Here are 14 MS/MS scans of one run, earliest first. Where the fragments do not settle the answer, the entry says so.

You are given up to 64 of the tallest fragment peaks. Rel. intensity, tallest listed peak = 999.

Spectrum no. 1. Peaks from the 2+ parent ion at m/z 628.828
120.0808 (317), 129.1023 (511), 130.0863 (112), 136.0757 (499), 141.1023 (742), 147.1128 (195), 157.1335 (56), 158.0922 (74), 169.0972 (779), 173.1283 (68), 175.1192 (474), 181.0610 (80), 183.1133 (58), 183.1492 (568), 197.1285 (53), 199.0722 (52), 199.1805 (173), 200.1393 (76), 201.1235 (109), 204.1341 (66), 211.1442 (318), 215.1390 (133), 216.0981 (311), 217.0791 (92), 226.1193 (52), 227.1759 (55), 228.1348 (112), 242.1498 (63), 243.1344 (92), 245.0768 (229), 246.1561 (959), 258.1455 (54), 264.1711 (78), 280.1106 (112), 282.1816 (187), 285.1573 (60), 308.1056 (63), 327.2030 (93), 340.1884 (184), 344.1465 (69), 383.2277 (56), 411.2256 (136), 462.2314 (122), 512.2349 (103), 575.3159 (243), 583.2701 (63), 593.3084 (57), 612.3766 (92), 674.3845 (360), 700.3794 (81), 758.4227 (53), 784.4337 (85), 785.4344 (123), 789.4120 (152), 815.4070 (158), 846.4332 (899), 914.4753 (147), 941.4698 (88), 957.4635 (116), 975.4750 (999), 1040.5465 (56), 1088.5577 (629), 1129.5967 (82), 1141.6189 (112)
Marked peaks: nothing assigned
Potential peptides: no confident match
Measured neutral mass: 1255.641 Da

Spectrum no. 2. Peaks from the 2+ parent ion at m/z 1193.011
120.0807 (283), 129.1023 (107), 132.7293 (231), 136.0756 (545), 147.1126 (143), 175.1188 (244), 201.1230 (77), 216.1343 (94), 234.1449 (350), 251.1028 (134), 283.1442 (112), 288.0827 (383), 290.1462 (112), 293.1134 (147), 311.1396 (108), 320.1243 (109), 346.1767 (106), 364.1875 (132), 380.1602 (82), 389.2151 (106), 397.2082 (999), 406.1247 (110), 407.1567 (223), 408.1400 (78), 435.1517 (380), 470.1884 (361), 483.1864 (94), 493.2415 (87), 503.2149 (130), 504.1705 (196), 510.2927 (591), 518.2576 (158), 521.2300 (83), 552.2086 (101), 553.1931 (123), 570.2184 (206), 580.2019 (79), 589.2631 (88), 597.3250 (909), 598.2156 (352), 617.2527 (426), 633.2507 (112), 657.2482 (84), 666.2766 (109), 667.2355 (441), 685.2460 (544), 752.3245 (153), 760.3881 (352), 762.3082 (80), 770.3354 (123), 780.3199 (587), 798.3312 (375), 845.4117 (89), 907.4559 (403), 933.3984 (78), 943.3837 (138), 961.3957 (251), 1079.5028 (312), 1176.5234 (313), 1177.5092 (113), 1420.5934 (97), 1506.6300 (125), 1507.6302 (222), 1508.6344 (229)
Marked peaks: nothing assigned
Potential peptides: no peptide assigned
Measured neutral mass: 2384.007 Da

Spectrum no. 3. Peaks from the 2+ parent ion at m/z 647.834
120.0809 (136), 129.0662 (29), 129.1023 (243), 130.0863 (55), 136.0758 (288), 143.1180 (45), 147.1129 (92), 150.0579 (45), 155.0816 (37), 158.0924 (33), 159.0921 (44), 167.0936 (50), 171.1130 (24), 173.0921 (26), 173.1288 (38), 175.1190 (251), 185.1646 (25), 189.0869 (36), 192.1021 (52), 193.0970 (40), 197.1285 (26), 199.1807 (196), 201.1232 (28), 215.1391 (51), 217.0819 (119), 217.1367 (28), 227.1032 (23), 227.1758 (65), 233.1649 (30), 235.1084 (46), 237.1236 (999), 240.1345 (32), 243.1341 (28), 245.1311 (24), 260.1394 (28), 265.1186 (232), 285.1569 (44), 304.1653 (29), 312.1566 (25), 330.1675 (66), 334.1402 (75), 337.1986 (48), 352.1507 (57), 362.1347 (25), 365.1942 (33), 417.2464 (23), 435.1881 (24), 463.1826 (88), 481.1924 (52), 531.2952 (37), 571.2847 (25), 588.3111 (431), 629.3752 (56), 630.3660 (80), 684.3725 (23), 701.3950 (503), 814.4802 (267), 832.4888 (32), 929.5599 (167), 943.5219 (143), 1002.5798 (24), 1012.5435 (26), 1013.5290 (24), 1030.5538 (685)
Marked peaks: nothing assigned
Potential peptides: none found
Measured neutral mass: 1293.653 Da

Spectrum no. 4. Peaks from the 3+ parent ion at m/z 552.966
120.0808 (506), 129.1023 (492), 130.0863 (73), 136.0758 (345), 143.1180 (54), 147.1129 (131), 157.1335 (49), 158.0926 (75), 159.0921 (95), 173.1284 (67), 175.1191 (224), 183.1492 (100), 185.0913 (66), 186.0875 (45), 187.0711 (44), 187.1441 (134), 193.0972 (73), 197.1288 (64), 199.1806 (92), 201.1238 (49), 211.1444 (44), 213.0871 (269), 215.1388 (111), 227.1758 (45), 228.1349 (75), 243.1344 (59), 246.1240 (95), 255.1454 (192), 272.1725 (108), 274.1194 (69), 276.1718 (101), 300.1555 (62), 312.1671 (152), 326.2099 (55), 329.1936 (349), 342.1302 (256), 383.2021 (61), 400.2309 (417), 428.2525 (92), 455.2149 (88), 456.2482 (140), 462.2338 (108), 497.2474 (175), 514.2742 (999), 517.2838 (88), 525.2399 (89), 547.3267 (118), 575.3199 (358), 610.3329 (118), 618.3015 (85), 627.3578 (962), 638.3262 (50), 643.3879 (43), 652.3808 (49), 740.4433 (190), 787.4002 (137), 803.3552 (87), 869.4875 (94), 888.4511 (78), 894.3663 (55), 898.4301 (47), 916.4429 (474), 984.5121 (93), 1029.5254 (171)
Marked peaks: 175.1191 [y1 +R], 272.1725 [y2 +P], 329.1936 [y3 +G], 400.2309 [y4 +A], 514.2742 [y5 +N], 627.3578 [y6 +L], 740.4433 [y7 +I], 869.4875 [y8 +E], 984.5121 [y9 +D], 276.1718 [b2 +FK], 462.2338 [b4 +GE], 575.3199 [b5 +I], 787.4002 [b7 +PD], 916.4429 [b8 +E], 1029.5254 [b9 +I], 158.0926 [y1-NH3], 255.1454 [y2-NH3], 312.1671 [y3-NH3], 383.2021 [y4-NH3], 497.2474 [y5-NH3], 610.3329 [y6-NH3], 898.4301 [b8-H2O], 547.3267 [a5], 888.4511 [a8], 183.1492 [int(IP-CO)], 185.0913 [int(PD-CO)], 186.0875 [int(NA)], 187.0711 [int(GE)], 199.1806 [int(IL-CO)], 211.1444 [int(IP)], 213.0871 [int(PD)], 215.1388 [int(EI-CO)], 227.1758 [int(IL)], 228.1349 [int(LN)], 243.1344 [int(EI)], 300.1555 [int(GEI)], 342.1302 [int(PDE)], 428.2525 [int(KGEI)], 455.2149 [int(EIPD)], 120.0808 [imm(F)]
Potential peptides:
1) FKGEIPDEILNAGPR picked at isotope +1 (confidence 98%)
Modifications: none; Formula: C74H118N20O23; Measured neutral mass: 1655.876 Da (M+1 peak)

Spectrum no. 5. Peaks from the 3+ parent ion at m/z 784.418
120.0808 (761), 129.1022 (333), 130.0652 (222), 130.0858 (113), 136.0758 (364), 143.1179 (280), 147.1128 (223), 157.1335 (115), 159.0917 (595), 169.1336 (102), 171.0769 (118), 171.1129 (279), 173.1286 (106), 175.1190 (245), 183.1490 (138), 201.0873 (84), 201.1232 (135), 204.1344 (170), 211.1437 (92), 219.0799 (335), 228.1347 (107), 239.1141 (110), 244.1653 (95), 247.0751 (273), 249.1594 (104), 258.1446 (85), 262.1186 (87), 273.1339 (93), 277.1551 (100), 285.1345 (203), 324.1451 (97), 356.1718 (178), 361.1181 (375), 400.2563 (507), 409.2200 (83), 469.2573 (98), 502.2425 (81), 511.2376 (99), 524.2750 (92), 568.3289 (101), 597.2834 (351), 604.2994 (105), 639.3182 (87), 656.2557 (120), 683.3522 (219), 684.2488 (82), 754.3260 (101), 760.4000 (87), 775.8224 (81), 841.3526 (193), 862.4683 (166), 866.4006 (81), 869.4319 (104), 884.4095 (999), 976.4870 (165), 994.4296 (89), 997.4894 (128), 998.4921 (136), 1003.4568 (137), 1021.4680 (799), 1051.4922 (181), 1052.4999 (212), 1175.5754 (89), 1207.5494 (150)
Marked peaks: 147.1128 [y1 +K], 204.1344 [y2 +G], 400.2563 [y4 +PV], 171.1129 [b2 +VA], 129.1022 [y1-H2O], 130.0858 [y1-NH3], 143.1179 [a2]
Potential peptides:
1) VAETAMALHTGADEIDIVIPVGK picked at isotope +1 (confidence 60%)
Measured neutral mass: 2350.232 Da (M+1 peak)

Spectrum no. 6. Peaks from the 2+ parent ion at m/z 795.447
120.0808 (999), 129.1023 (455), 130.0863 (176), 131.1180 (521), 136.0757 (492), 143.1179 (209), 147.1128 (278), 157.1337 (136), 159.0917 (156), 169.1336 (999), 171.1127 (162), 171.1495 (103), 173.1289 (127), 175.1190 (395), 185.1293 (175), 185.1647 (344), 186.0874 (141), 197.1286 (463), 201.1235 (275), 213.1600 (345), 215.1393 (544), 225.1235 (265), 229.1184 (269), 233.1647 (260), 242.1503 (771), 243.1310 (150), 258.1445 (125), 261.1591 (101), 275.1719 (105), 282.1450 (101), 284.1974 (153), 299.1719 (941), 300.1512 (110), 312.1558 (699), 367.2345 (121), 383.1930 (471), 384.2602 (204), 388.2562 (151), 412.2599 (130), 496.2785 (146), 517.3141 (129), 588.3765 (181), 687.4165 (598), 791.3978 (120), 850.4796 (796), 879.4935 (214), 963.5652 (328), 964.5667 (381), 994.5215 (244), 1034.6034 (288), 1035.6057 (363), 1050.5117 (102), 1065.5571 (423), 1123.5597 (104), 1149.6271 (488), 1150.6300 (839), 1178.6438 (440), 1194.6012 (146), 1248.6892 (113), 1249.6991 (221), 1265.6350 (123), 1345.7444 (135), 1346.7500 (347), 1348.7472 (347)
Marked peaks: 175.1190 [y1 +R], 517.3141 [y4 +QTL], 687.4165 [y6 +GI], 850.4796 [y7 +Y], 963.5652 [y8 +L], 1034.6034 [y9 +A], 1149.6271 [y10 +D], 1248.6892 [y11 +V], 1345.7444 [y12 +P], 243.1310 [b2 +EL], 225.1235 [b2-H2O], 215.1393 [a2], 299.1719 [int(GIQ)], 312.1558 [int(PVD)], 383.1930 [int(PVDA)], 496.2785 [int(PVDAL)], 136.0757 [imm(Y)], 964.5667 [y8 M+1], 1035.6057 [y9 M+1], 1150.6300 [y10 M+1], 1249.6991 [y11 M+1], 1346.7500 [y12 M+1]
Potential peptides:
1) ELPVDALYGIQTLR picked at isotope +2 (confidence 99%)
Modifications: none; Formula: C72H118N18O22; Measured neutral mass: 1588.879 Da (M+2 peak)

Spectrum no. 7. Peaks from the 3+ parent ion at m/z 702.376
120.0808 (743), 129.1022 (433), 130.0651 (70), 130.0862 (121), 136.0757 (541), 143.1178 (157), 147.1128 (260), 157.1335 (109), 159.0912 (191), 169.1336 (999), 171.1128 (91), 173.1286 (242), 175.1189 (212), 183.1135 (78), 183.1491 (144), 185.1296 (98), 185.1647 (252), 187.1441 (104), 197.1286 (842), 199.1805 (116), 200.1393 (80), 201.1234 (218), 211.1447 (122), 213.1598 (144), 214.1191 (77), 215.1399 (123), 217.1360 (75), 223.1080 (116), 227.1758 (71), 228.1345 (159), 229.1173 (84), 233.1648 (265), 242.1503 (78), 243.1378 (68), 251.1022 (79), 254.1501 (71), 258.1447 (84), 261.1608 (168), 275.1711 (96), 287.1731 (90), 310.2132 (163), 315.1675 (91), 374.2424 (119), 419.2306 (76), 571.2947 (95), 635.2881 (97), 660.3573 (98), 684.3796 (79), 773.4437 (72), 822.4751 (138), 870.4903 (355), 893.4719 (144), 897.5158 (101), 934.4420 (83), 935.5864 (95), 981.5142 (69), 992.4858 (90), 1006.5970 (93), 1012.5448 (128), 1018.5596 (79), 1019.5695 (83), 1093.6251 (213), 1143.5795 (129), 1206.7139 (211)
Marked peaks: 147.1128 [y1 +K], 660.3573 [y6], 773.4437 [y7 +L], 870.4903 [y8 +P], 992.4858 [b9], 129.1022 [y1-H2O], 130.0862 [y1-NH3], 981.5142 [y9-NH3], 1093.6251 [y10-H2O], 136.0757 [imm(Y)]
Potential peptides:
1) YGVNKLEGMLQPLVEDGLK picked at isotope +2 (confidence 85%)
Modifications: none; Formula: C94H155N23O29S; Measured neutral mass: 2104.106 Da (M+2 peak)

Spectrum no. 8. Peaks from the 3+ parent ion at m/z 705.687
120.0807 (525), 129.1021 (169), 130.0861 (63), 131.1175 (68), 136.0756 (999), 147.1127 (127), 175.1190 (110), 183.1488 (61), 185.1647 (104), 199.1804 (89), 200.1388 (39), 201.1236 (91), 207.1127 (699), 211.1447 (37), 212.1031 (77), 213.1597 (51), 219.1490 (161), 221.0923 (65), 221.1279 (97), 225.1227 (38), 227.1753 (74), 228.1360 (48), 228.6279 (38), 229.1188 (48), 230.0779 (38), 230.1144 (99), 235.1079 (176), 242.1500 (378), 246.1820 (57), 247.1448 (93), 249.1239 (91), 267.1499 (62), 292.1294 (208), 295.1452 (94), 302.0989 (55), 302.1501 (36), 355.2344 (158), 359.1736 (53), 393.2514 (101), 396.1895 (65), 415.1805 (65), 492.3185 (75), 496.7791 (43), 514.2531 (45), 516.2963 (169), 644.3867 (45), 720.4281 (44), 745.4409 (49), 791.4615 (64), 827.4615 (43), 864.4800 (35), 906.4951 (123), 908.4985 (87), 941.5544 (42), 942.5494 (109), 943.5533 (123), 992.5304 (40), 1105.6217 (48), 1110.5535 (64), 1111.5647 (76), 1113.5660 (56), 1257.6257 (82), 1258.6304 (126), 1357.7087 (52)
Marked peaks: 175.1190 [y1 +R], 516.2963 [y4 +PML], 644.3867 [y5 +K], 745.4409 [y6 +T], 908.4985 [y7 +Y], 1110.5535 [y9 +SD], 1257.6257 [y10 +F], 235.1079 [b2 +AY], 292.1294 [b3 +G], 207.1127 [a2], 212.1031 [int(GAT-H2O)], 219.1490 [int(FV-CO)], 221.0923 [int(YG)], 221.1279 [int(TF-CO)], 230.1144 [int(GAT)], 247.1448 [int(FV)], 249.1239 [int(TF)], 267.1499 [int(FF-CO)], 295.1452 [int(FF)], 396.1895 [int(TFF)], 120.0807 [imm(F)], 136.0756 [imm(Y)], 1111.5647 [y9 M+1], 1258.6304 [y10 M+1]
Potential peptides:
1) AYGATFFVFSDYTKPMLR picked at isotope +1 (confidence 99%)
Modifications: none; Formula: C101H144N22O26S; Measured neutral mass: 2114.039 Da (M+1 peak)

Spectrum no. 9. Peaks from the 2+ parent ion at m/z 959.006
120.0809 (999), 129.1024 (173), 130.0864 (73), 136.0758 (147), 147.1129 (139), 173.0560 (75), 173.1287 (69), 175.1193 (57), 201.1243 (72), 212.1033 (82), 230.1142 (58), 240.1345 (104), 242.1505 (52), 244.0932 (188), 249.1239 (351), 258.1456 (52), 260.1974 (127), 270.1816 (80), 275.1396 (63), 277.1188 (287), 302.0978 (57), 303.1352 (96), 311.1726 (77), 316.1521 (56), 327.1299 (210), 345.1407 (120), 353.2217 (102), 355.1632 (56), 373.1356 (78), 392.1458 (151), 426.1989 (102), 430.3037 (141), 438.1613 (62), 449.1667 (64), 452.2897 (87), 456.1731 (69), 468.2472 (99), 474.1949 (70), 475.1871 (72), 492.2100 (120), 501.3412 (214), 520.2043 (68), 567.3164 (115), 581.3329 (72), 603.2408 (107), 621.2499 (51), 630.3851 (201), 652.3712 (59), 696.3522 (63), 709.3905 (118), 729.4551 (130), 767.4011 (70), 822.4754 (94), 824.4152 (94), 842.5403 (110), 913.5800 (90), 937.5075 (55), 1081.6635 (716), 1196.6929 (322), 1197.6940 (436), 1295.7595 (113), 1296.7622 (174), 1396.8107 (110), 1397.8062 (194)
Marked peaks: 147.1129 [y1 +K], 260.1974 [y2 +L], 430.3037 [y4 +GI], 501.3412 [y5 +A], 630.3851 [y6 +E], 729.4551 [y7 +V], 842.5403 [y8 +L], 913.5800 [y9 +A], 1081.6635 [y11 +PA], 1196.6929 [y12 +D], 1295.7595 [y13 +V], 1396.8107 [y14 +T], 277.1188 [b2 +FE], 392.1458 [b3 +D], 449.1667 [b4 +G], 520.2043 [b5 +A], 621.2499 [b6 +T], 129.1024 [y1-H2O], 130.0864 [y1-NH3], 603.2408 [b6-H2O], 249.1239 [a2], 492.2100 [a5], 173.0560 [int(DG)], 173.1287 [int(TV-CO)], 201.1243 [int(TV)], 212.1033 [int(GAT-H2O)], 230.1142 [int(GAT)], 240.1345 [int(PAA)], 242.1505 [int(AGI)], 244.0932 [int(DGA)], 302.0978 [int(EDG)], 316.1521 [int(TVD)], 345.1407 [int(DGAT)], 353.2217 [int(PAAL)], 355.1632 [int(DPAA)], 373.1356 [int(EDGA)], 452.2897 [int(PAALV)], 581.3329 [int(PAALVE)], 120.0809 [imm(F)], 1197.6940 [y12 M+1], 1296.7622 [y13 M+1], 1397.8062 [y14 M+1]
Potential peptides:
1) FEDGATVDPAALVEAGILK picked at isotope +1 (confidence 99%)
Modifications: none; Formula: C86H138N20O29; Measured neutral mass: 1915.997 Da (M+1 peak)

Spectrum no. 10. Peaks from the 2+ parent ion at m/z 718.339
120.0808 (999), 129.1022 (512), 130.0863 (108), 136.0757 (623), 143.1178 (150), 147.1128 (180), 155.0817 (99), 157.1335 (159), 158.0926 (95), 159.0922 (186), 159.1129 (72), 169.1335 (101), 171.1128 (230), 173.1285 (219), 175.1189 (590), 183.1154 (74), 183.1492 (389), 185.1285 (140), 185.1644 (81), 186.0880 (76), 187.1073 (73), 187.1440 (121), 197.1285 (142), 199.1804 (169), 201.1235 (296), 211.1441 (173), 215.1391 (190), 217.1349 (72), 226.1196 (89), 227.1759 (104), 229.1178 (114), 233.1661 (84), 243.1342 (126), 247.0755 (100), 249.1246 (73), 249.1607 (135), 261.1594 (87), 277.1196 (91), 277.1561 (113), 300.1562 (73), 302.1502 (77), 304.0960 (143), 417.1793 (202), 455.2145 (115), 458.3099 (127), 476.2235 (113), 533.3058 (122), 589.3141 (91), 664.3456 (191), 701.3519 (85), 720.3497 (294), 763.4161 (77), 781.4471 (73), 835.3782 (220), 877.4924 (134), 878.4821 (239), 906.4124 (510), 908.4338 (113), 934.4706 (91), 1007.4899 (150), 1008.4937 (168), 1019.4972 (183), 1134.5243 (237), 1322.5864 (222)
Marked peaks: 175.1189 [y1 +R], 476.2235 [y3 +WD], 589.3141 [y4 +I], 720.3497 [y5 +M], 835.3782 [y6 +D], 906.4124 [y7 +A], 1019.4972 [y8 +I], 1134.5243 [y9 +D], 1322.5864 [y11 +GM], 171.1128 [b2 +IG], 302.1502 [b3 +M], 417.1793 [b4 +D], 158.0926 [y1-NH3], 143.1178 [a2], 300.1562 [int(DIA)], 304.0960 [int(GMD)], 159.0922 [imm(W)]
Potential peptides:
1) IGMDIADMIWDR (confidence 75%)
Measured neutral mass: 1434.663 Da

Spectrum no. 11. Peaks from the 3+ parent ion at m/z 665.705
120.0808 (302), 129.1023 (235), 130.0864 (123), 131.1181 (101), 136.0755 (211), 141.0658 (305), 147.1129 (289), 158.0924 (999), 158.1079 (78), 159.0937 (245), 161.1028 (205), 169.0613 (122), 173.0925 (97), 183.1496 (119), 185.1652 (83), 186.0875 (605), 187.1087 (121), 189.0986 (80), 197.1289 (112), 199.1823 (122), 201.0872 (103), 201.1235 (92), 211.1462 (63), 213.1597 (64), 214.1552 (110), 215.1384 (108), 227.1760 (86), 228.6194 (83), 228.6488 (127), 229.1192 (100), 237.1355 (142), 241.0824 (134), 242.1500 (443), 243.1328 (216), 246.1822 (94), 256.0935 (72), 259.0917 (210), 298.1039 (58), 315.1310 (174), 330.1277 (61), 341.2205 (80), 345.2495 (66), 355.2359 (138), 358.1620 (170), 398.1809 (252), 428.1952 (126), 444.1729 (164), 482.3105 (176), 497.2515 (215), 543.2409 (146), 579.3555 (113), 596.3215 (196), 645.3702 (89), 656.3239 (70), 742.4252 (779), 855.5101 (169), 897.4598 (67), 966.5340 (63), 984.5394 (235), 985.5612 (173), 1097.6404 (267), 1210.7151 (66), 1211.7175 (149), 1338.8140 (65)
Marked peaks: 147.1129 [y1 +K], 246.1822 [y2 +V], 345.2495 [y3 +V], 482.3105 [y4 +H], 645.3702 [y5 +Y], 742.4252 [y6 +P], 855.5101 [y7 +I], 984.5394 [y8 +E], 1097.6404 [y9 +L], 1210.7151 [y10 +L], 186.0875 [b2 +NA], 315.1310 [b3 +E], 444.1729 [b4 +E], 543.2409 [b5 +V], 656.3239 [b6 +L], 897.4598 [b8 +QL], 129.1023 [y1-H2O], 130.0864 [y1-NH3], 966.5340 [y8-H2O], 169.0613 [b2-NH3], 298.1039 [b3-NH3], 158.0924 [a2], 173.0925 [int(AE-CO)], 183.1496 [int(IP-CO)], 185.1652 [int(VL-CO)], 199.1823 [int(LL-CO)], 201.0872 [int(AE)], 201.1235 [int(EV-CO)], 211.1462 [int(IP)], 213.1597 [int(VL)], 214.1552 [int(LQ-CO)], 215.1384 [int(LE-CO)], 227.1760 [int(LL)], 229.1192 [int(EV)], 237.1355 [int(HV)], 241.0824 [int(EE-H2O)], 242.1500 [int(LQ)], 243.1328 [int(LE)], 259.0917 [int(EE)], 330.1277 [int(AEE)], 341.2205 [int(VLQ)], 355.2359 [int(LQL)], 358.1620 [int(EEV)], 398.1809 [int(PYH)], 497.2515 [int(PYHV)], 596.3215 [int(PYHVV)], 136.0755 [imm(Y)], 159.0937 [a2 M+1], 1211.7175 [y10 M+1]
Potential peptides:
1) NAEEVLQLLEIPYHVVK picked at isotope +1 (confidence 99%)
Modifications: none; Formula: C92H148N22O27; Measured neutral mass: 1994.093 Da (M+1 peak)

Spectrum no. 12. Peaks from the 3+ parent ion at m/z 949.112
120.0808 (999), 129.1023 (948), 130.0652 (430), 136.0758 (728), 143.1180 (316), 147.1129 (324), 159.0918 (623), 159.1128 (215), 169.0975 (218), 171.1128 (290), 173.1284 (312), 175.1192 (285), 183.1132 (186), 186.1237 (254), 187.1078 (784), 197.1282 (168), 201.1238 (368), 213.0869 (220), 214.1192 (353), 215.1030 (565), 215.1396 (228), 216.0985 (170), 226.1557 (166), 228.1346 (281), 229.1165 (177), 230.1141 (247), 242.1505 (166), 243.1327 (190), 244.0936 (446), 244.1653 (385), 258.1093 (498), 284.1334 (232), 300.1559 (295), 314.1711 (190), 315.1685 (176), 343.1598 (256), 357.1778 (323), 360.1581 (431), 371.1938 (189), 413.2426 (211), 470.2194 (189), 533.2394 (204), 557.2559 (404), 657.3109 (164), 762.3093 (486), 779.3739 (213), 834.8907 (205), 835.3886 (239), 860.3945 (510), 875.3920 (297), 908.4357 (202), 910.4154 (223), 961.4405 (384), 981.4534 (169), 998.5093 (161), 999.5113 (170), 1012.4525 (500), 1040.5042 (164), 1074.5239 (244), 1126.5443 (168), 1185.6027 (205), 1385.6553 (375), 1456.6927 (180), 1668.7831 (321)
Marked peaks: 147.1129 [y1 +K], 779.3739 [y7], 910.4154 [y8 +M], 981.4534 [y9 +A], 171.1128 [b2 +GI], 300.1559 [b3 +E], 413.2426 [b4 +L], 129.1023 [y1-H2O], 143.1180 [a2], 120.0808 [imm(F)]
Potential peptides:
1) GIELIASENFVSDQVMEAMGSC[+57.0215]LTNK picked at isotope +2 (confidence 60%)
2) GIELIASEN[+0.9840]FVSDQVMEAMGSC[+57.0215]LTNK picked at isotope +1 (confidence 20%)
3) GIELIASENFVSDQ[+0.9840]VMEAMGSC[+57.0215]LTNK picked at isotope +1 (confidence 5%)
The 1 Da shift has two readings: isotope or deamidation.
Measured neutral mass: 2844.314 Da (M+2 peak)

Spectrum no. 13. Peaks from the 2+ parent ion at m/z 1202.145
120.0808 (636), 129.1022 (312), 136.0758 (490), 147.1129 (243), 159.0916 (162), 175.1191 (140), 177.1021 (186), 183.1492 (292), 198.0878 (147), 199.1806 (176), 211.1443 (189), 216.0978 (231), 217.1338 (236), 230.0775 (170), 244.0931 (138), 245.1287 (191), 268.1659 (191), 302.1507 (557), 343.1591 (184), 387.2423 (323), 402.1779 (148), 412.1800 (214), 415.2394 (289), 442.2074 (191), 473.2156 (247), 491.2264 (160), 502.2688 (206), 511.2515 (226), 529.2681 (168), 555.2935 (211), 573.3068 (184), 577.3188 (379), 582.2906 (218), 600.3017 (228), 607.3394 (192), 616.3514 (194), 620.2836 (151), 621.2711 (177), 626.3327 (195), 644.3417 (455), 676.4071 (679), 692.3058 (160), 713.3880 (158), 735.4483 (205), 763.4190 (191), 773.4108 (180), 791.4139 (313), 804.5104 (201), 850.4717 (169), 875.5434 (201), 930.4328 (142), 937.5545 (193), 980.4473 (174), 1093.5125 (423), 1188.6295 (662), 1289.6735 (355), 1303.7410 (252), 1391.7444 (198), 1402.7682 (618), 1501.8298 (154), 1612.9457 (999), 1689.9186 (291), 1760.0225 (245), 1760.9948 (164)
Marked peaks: 175.1191 [y1 +R], 1188.6295 [y10], 1289.6735 [y11 +T], 1402.7682 [y12 +L], 1501.8298 [y13 +V], 1689.9186 [y15 +ST], 230.0775 [b3 +DGG], 529.2681 [b6 +VTV], 600.3017 [b7 +A], 713.3880 [b8 +I], 412.1800 [b5-H2O], 511.2515 [b6-H2O], 582.2906 [b7-H2O], 120.0808 [imm(F)]
Potential peptides:
1) DGGVTVAISTVLTPELIEEGFVR picked at isotope +1 (confidence 90%)
Modifications: none; Formula: C107H176N26O36; Measured neutral mass: 2402.275 Da (M+1 peak)

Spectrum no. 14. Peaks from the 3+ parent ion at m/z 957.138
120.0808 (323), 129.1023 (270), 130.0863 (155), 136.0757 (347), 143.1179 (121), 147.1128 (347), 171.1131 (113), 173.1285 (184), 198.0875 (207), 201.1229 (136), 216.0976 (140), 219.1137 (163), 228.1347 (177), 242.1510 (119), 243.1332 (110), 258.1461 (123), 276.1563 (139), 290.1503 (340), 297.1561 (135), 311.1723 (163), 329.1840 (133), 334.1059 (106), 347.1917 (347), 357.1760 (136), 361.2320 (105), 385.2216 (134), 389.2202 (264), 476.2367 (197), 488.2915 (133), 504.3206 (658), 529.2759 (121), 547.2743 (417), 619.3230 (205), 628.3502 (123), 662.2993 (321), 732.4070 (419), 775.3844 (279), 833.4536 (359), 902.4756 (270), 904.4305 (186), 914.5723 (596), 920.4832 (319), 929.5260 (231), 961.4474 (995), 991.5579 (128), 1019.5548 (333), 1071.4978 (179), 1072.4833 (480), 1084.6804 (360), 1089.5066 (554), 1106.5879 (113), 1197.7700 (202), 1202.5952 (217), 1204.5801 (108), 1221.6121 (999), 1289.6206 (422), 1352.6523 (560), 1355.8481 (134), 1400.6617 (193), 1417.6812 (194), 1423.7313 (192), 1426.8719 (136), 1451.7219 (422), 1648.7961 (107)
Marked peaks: 147.1128 [y1 +K], 276.1563 [y2 +E], 347.1917 [y3 +A], 476.2367 [y4 +E], 547.2743 [y5 +A], 662.2993 [y6 +D], 775.3844 [y7 +L], 904.4305 [y8 +E], 961.4474 [y9 +G], 1089.5066 [y10 +Q], 1202.5952 [y11 +I], 1289.6206 [y12 +S], 1417.6812 [y13 +Q], 385.2216 [b3 +RLD], 619.3230 [b5 +SF], 732.4070 [b6 +L], 833.4536 [b7 +T], 920.4832 [b8 +S], 1019.5548 [b9 +V], 1106.5879 [b10 +S], 1221.6121 [b11 +D], 1352.6523 [b12 +M], 1451.7219 [b13 +V], 129.1023 [y1-H2O], 130.0863 [y1-NH3], 258.1461 [y2-H2O], 329.1840 [y3-H2O], 1071.4978 [y10-H2O], 1072.4833 [y10-NH3], 1400.6617 [y13-NH3], 902.4756 [b8-H2O], 1204.5801 [b11-NH3], 1648.7961 [b15-H2O], 991.5579 [a9], 1423.7313 [a13], 173.1285 [int(SI-CO)], 198.0875 [int(QS-H2O)], 201.1229 [int(SI)], 216.0976 [int(QS)], 228.1347 [int(VQ)], 242.1510 [int(IQ)], 243.1332 [int(EL)], 334.1059 [int(SDM)], 120.0808 [imm(F)]
Potential peptides:
1) RLDSFLTSVSDMVQSIQGELDAEAEK picked at isotope +1 (confidence 99%)
Modifications: none; Formula: C121H198N32O46S; Measured neutral mass: 2868.392 Da (M+1 peak)

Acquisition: Digested with trypsin. MS2 spectra: HCD, acquired on Q Exactive HF.